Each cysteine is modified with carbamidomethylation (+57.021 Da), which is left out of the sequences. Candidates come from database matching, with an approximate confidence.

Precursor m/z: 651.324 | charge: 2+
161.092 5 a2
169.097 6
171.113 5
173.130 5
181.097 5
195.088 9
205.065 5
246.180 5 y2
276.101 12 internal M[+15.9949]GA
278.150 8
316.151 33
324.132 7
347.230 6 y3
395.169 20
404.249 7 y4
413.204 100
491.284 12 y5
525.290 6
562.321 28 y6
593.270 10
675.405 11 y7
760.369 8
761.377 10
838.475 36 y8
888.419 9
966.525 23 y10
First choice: STM[+15.9949]GAYIASGTVK (prob. 99%)
Mods: oxidation on M3
Molecular formula: C55H92N14O20S
Matched intensity: 37%
Cleavages seen: 8 of 12
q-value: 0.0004
Source protein: proteasome endopeptidase complex (PSB5, B8C2X1)
Position in protein: 86-98
Observed mass: 1300.633 Da
Order not shown by the fragments: S1-M3, G4-A5, V12-K13

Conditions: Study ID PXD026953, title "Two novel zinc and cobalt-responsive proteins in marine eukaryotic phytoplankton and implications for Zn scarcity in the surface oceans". Digestion: trypsin. Source instrument: Q Exactive.